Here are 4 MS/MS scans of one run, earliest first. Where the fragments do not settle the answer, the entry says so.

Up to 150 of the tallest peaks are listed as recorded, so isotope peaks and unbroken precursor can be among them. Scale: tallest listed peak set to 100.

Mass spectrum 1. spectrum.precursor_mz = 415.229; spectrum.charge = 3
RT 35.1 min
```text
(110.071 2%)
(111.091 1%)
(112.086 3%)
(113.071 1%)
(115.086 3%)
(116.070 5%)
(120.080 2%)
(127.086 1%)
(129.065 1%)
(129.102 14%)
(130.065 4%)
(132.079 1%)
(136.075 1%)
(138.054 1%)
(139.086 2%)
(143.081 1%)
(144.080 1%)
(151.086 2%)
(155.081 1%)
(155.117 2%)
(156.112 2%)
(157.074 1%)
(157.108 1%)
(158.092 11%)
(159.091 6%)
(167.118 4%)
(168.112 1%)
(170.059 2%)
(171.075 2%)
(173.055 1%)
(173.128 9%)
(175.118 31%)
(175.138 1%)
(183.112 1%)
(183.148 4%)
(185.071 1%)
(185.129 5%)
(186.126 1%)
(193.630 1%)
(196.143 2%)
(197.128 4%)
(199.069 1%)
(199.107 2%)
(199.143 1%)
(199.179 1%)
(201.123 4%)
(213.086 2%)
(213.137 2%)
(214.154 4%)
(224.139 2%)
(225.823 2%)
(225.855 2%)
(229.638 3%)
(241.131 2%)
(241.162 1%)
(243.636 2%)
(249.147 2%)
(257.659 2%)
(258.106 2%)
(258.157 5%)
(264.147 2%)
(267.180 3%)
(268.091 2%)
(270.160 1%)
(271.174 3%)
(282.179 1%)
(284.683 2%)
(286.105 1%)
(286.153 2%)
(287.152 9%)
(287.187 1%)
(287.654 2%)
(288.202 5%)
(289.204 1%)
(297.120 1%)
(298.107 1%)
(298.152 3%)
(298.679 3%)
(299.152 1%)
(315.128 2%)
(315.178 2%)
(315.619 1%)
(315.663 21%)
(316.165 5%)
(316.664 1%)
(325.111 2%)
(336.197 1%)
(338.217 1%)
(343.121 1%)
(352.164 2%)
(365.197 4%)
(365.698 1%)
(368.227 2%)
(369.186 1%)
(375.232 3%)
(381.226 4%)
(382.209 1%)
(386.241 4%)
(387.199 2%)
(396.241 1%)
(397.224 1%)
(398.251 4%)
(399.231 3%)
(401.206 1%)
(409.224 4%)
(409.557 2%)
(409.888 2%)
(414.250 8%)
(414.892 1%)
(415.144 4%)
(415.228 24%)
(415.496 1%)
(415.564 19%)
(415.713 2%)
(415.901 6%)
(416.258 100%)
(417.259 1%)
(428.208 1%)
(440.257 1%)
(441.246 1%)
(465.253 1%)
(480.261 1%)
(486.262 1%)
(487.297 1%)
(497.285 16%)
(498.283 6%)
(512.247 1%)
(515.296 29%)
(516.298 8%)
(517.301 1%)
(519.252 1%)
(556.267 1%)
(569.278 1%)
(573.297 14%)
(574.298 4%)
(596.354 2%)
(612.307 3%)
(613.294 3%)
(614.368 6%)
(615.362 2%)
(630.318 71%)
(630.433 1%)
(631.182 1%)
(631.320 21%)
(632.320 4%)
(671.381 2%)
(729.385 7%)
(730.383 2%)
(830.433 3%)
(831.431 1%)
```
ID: KWVTVGDT[Dehydrated]SLR [0.80]; or KWVTVGDTS[Dehydrated]LR [0.05]
Positional isomers that this scan does not fully resolve.
Fragment annotation for the leading candidate:
m/z 175.12: y1
m/z 288.20: y2
m/z 375.23: y3
m/z 229.64: y4^2
m/z 573.30: y5
m/z 287.15: y5^2
m/z 630.32: y6
m/z 315.66: y6^2
m/z 729.39: y7
m/z 365.20: y7^2
m/z 830.43: y8
m/z 465.25: y9^2
m/z 315.18: b2
m/z 158.09: b2^2
m/z 515.30: b4
m/z 614.37: b5
m/z 671.38: b6
m/z 336.20: b6^2
m/z 157.11: y1-H2O
m/z 271.17: y2-NH3
m/z 440.26: y4-H2O
m/z 441.25: y4-NH3
m/z 556.27: y5-NH3
m/z 612.31: y6-H2O
m/z 613.29: y6-NH3
m/z 298.15: b2-NH3
m/z 396.24: b3-H2O
m/z 397.22: b3-NH3
m/z 497.29: b4-H2O
m/z 249.15: b4-H2O^2
m/z 596.35: b5-H2O
m/z 298.68: b5-H2O^2
m/z 287.19: a2
m/z 487.30: a4
m/z 409.22: p-H2O^3
m/z 415.23: p^3
m/z 143.08: int T[Dehydrated]S-CO
m/z 171.08: int T[Dehydrated]S
m/z 173.06: int GD
m/z 173.13: int VT-CO
m/z 183.11: int VT-H2O
m/z 199.07: int DT[Dehydrated]
m/z 201.12: int VT
m/z 258.16: int WV-CO
m/z 286.15: int WV
m/z 343.12: int GDT[Dehydrated]S
m/z 387.20: int WVT
m/z 112.09: imm(R-NH3)
m/z 159.09: imm(W)
m/z 287.65: y5^2 isotope
m/z 289.20: y2 isotope
m/z 316.17: y6^2 isotope
m/z 316.66: y6^2 2nd isotope
m/z 365.70: y7^2 isotope
m/z 409.56: p-H2O^3 isotope
m/z 409.89: p-H2O^3 2nd isotope
m/z 415.56: p^3 isotope
m/z 415.90: p^3 2nd isotope
m/z 516.30: b4 isotope
m/z 517.30: b4 2nd isotope
m/z 574.30: y5 isotope
m/z 631.32: y6 isotope
m/z 632.32: y6 2nd isotope
m/z 730.38: y7 isotope
m/z 831.43: y8 isotope

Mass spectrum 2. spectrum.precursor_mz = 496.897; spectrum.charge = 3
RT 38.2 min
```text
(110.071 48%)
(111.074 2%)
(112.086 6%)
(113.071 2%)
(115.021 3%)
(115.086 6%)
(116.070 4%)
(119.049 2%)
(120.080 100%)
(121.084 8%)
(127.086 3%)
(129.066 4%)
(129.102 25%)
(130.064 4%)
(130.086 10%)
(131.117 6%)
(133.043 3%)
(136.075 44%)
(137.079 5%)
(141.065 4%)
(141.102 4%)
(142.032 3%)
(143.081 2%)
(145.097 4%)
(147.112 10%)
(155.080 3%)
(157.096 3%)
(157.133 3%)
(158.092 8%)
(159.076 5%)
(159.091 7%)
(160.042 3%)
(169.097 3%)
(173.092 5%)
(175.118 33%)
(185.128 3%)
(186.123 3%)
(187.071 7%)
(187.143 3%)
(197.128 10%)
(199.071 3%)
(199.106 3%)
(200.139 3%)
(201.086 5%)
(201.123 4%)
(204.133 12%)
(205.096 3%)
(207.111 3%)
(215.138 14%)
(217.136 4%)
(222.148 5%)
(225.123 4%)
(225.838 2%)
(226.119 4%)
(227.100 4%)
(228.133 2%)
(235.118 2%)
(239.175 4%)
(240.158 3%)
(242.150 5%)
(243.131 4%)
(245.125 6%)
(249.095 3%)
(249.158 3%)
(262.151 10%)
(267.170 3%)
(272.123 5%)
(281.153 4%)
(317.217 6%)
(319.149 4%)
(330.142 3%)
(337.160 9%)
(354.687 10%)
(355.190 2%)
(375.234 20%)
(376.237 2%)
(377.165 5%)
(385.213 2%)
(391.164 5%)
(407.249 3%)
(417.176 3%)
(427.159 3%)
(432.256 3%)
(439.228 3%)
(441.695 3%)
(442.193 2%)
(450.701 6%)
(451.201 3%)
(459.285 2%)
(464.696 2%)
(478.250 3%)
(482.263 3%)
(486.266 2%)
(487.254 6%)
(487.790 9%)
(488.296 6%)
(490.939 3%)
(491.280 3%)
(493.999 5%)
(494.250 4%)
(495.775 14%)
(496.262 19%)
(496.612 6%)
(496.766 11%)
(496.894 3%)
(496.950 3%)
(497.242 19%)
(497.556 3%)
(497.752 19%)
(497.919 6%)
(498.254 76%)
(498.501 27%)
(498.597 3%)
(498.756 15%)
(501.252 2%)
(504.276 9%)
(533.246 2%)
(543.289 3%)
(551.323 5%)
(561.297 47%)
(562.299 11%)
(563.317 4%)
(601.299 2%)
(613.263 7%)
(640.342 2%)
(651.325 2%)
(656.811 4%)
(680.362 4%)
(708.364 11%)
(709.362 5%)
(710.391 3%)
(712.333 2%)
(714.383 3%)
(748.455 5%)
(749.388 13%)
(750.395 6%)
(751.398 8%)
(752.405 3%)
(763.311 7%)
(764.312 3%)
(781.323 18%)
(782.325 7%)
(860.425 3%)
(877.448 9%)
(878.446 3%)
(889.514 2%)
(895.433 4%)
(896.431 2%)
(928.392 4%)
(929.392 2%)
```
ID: AQHPD[Dehydrated]YSFGELSR [0.50]; or AQHPDYS[Dehydrated]FGELSR [0.35]
Positional isomers that this scan does not fully resolve.
Fragment annotation for the leading candidate:
m/z 175.12: y1
m/z 262.15: y2
m/z 375.23: y3
m/z 504.28: y4
m/z 561.30: y5
m/z 281.15: y5^2
m/z 708.36: y6
m/z 354.69: y6^2
m/z 337.16: b3
m/z 781.32: b7
m/z 391.16: b7^2
m/z 928.39: b8
m/z 464.70: b8^2
m/z 158.09: y1-NH3
m/z 245.13: y2-NH3
m/z 486.27: y4-H2O
m/z 487.25: y4-NH3
m/z 543.29: y5-H2O
m/z 319.15: b3-H2O
m/z 763.31: b7-H2O
m/z 159.08: int GE-CO
m/z 187.07: int GE
m/z 201.12: int LS
m/z 205.10: int FG
m/z 215.14: int EL-CO
m/z 225.12: int EL-H2O
m/z 235.12: int HP
m/z 243.13: int EL
m/z 110.07: imm(H)
m/z 112.09: imm(R-NH3)
m/z 120.08: imm(F)
m/z 136.08: imm(Y)
m/z 111.07: imm(H) isotope
m/z 121.08: imm(F) isotope
m/z 137.08: imm(Y) isotope
m/z 355.19: y6^2 isotope
m/z 376.24: y3 isotope
m/z 562.30: y5 isotope
m/z 709.36: y6 isotope
m/z 764.31: b7-H2O isotope
m/z 782.33: b7 isotope
m/z 929.39: b8 isotope

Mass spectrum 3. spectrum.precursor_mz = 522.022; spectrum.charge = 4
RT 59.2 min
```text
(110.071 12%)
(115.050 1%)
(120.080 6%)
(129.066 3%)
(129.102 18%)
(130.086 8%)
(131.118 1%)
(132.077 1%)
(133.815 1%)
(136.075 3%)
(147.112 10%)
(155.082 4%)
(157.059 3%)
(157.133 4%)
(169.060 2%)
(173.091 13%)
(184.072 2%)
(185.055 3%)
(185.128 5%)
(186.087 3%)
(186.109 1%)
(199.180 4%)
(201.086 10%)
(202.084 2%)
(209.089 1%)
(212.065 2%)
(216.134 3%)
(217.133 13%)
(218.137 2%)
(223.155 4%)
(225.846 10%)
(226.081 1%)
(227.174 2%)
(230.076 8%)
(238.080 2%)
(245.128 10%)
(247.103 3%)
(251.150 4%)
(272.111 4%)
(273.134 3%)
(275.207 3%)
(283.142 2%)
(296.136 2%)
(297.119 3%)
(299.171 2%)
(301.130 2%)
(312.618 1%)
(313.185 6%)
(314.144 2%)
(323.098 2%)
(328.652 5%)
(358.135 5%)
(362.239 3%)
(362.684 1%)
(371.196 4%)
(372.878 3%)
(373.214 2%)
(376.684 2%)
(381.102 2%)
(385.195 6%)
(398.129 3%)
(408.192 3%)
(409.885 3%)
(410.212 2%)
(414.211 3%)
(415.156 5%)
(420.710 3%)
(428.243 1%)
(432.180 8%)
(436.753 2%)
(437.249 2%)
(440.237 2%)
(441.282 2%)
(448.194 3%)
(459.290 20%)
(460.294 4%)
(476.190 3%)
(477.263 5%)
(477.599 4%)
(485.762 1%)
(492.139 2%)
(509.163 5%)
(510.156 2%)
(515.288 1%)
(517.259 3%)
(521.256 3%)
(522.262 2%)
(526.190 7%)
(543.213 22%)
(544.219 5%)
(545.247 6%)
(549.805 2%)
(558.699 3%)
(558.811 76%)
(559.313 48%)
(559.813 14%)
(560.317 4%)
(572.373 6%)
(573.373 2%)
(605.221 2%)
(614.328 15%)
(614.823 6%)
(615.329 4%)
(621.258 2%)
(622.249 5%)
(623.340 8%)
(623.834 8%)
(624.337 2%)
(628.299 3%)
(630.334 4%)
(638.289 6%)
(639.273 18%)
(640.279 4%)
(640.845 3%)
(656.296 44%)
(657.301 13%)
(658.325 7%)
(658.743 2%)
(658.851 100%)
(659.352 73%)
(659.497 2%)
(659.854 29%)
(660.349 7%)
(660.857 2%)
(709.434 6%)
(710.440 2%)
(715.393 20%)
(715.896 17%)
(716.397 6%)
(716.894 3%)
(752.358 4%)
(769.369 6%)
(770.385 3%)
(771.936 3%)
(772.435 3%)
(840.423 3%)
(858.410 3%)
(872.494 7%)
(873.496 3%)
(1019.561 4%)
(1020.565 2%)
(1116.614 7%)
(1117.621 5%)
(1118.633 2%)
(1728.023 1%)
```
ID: NN[Deamidated]QGQLIAEPFYHLPSKK [0.75]; or N[Deamidated]NQGQLIAEPFYHLPSKK [0.20]
Positional isomers that this scan does not fully resolve.
Fragment annotation for the leading candidate:
m/z 147.11: y1
m/z 275.21: y2
m/z 362.24: y3
m/z 459.29: y4
m/z 572.37: y5
m/z 709.43: y6
m/z 872.49: y7
m/z 436.75: y7^2
m/z 1019.56: y8
m/z 1116.61: y9
m/z 558.81: y9^2
m/z 372.88: y9^3
m/z 623.34: y10^2
m/z 658.85: y11^2
m/z 715.39: y12^2
m/z 477.26: y12^3
m/z 771.94: y13^2
m/z 230.08: b2
m/z 358.14: b3
m/z 415.16: b4
m/z 543.21: b5
m/z 656.30: b6
m/z 840.42: b8
m/z 129.10: y1-H2O
m/z 130.09: y1-NH3
m/z 441.28: y4-H2O
m/z 428.24: y7-NH3^2
m/z 549.81: y9-H2O^2
m/z 614.33: y10-H2O^2
m/z 212.07: b2-H2O
m/z 398.13: b4-NH3
m/z 526.19: b5-NH3
m/z 638.29: b6-H2O
m/z 639.27: b6-NH3
m/z 752.36: b7-NH3
m/z 202.08: a2
m/z 628.30: a6
m/z 157.13: int IA-CO
m/z 173.09: int AE-CO
m/z 185.13: int IA
m/z 186.09: int QG
m/z 199.18: int LI-CO
m/z 201.09: int AE
m/z 216.13: int SK
m/z 217.13: int PF-CO
m/z 223.16: int HL-CO
m/z 227.17: int LI
m/z 245.13: int PF
m/z 251.15: int HL
m/z 273.13: int YH-CO
m/z 299.17: int GQL
m/z 301.13: int YH
m/z 313.19: int PSK
m/z 314.14: int QGQ
m/z 408.19: int PFY
m/z 414.21: int YHL
m/z 448.19: int FYH
m/z 545.25: int PFYH
m/z 110.07: imm(H)
m/z 120.08: imm(F)
m/z 136.08: imm(Y)
m/z 218.14: int PF-CO isotope
m/z 373.21: y9^3 isotope
m/z 460.29: y4 isotope
m/z 477.60: y12^3 isotope
m/z 544.22: b5 isotope
m/z 559.31: y9^2 isotope
m/z 559.81: y9^2 2nd isotope
m/z 560.32: y9^2 3rd isotope
m/z 573.37: y5 isotope
m/z 640.28: b6-NH3 isotope
m/z 657.30: b6 isotope
m/z 659.35: y11^2 isotope
m/z 659.85: y11^2 2nd isotope
m/z 710.44: y6 isotope
m/z 715.90: y12^2 isotope
m/z 716.40: y12^2 2nd isotope
m/z 716.89: y12^2 3rd isotope
m/z 772.44: y13^2 isotope
m/z 873.50: y7 isotope
m/z 1020.57: y8 isotope
m/z 1117.62: y9 isotope
m/z 1118.63: y9 2nd isotope

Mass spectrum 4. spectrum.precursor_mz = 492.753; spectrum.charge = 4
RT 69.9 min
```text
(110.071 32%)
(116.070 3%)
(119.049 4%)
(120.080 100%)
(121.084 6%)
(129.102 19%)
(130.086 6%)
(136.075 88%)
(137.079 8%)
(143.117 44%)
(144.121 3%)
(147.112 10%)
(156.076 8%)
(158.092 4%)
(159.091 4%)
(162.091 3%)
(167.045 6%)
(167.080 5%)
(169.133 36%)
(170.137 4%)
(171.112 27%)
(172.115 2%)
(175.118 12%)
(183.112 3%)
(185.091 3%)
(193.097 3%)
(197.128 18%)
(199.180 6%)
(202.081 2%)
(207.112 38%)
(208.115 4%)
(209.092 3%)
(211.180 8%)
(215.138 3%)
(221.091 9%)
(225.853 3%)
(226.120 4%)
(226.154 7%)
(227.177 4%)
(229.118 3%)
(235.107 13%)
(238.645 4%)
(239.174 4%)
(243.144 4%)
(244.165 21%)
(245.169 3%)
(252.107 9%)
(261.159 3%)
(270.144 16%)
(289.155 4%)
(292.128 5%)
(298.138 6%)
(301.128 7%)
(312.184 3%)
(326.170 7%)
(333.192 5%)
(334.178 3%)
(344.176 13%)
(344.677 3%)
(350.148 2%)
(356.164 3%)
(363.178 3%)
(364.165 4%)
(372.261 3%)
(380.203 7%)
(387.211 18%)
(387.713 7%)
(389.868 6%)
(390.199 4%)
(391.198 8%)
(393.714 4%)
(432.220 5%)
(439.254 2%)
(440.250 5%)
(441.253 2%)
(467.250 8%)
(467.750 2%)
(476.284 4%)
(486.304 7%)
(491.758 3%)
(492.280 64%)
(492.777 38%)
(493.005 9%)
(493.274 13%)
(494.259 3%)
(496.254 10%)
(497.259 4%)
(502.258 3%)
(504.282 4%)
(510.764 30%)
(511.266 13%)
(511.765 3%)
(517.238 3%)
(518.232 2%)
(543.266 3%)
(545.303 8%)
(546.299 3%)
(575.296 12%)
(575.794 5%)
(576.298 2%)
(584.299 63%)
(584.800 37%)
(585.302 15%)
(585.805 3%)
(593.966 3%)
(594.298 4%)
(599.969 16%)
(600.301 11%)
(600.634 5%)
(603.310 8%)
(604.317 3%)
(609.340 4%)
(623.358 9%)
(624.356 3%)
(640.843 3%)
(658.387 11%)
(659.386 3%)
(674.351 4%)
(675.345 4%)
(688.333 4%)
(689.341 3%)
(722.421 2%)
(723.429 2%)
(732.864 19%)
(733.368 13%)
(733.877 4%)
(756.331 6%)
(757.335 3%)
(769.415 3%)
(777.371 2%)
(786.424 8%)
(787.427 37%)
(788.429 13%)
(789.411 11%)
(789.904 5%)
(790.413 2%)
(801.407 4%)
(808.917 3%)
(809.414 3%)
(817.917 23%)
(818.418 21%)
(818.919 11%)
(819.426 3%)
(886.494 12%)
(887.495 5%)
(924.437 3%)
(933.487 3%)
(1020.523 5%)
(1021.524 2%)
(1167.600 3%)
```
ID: VAYGIDS[Dehydrated]LFSFYHNKPK [0.70]; or VAYGID[Dehydrated]SLFSFYHNKPK [0.20]
Positional isomers that this scan does not fully resolve.
Fragment annotation for the leading candidate:
m/z 147.11: y1
m/z 244.17: y2
m/z 372.26: y3
m/z 486.30: y4
m/z 623.36: y5
m/z 312.18: y5^2
m/z 786.42: y6
m/z 393.71: y6^2
m/z 933.49: y7
m/z 467.25: y7^2
m/z 1020.52: y8
m/z 510.76: y8^2
m/z 1167.60: y9
m/z 584.30: y9^2
m/z 389.87: y9^3
m/z 640.84: y10^2
m/z 675.35: y11^2
m/z 732.86: y12^2
m/z 789.41: y13^2
m/z 817.92: y14^2
m/z 599.97: y15^3
m/z 171.11: b2
m/z 334.18: b3
m/z 391.20: b4
m/z 504.28: b5
m/z 688.33: b7
m/z 801.41: b8
m/z 129.10: y1-H2O
m/z 130.09: y1-NH3
m/z 226.15: y2-H2O
m/z 502.26: y8-NH3^2
m/z 575.30: y9-H2O^2
m/z 808.92: y14-H2O^2
m/z 143.12: a2
m/z 476.28: a5
m/z 183.11: int S[Dehydrated]L
m/z 193.10: int YG-CO
m/z 207.11: int AY-CO
m/z 221.09: int YG
m/z 229.12: int ID
m/z 235.11: int AY
m/z 243.14: int NK
m/z 252.11: int HN
m/z 261.16: int LF
m/z 292.13: int AYG
m/z 298.14: int IDS[Dehydrated]
m/z 301.13: int YH
m/z 380.20: int HNK
m/z 543.27: int YHNK
m/z 110.07: imm(H)
m/z 120.08: imm(F)
m/z 136.08: imm(Y)
m/z 121.08: imm(F) isotope
m/z 137.08: imm(Y) isotope
m/z 144.12: a2 isotope
m/z 172.12: b2 isotope
m/z 208.12: int AY-CO isotope
m/z 245.17: y2 isotope
m/z 390.20: y9^3 isotope
m/z 467.75: y7^2 isotope
m/z 511.27: y8^2 isotope
m/z 511.77: y8^2 2nd isotope
m/z 575.79: y9-H2O^2 isotope
m/z 576.30: y9-H2O^2 2nd isotope
m/z 584.80: y9^2 isotope
m/z 585.30: y9^2 2nd isotope
m/z 585.81: y9^2 3rd isotope
m/z 600.30: y15^3 isotope
m/z 600.63: y15^3 2nd isotope
m/z 689.34: b7 isotope
m/z 733.37: y12^2 isotope
m/z 809.41: y14-H2O^2 isotope
m/z 818.42: y14^2 isotope
m/z 818.92: y14^2 2nd isotope
m/z 819.43: y14^2 3rd isotope
m/z 1021.52: y8 isotope

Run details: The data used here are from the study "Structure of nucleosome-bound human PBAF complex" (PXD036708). Sample origin: Homo sapiens. Structural study of the recombinant 13-subunit human PBAF chromatin remodeling complex bound to an in vitro acetylated nucleosome in the ADP-BeF3 state. Cross-linking mass spectrometry of the PBAF-nucleosome complex supported cryo-EM model building; the three runs are repeat injections of one cross-linked sample. PBAF (expressed in Expi293F cells) mixed 1:1 with acetylated nucleosome plus ADP-BeF3, cross-linked with DSS, acetone precipitated, reduced, alkylated, trypsin digested, C18 desalted; EASY-nLC, Q Exactive DDA, pLink2 analysis. The sample: strain: Expi293F; material: purified recombinant PBAF complex bound to acetylated nucleosome; treatment: DSS cross-linking with ADP-BeF3. Proteins were subjected to digestion with trypsin. Fragmentation was carried out by HCD, with Q Exactive as the instrument.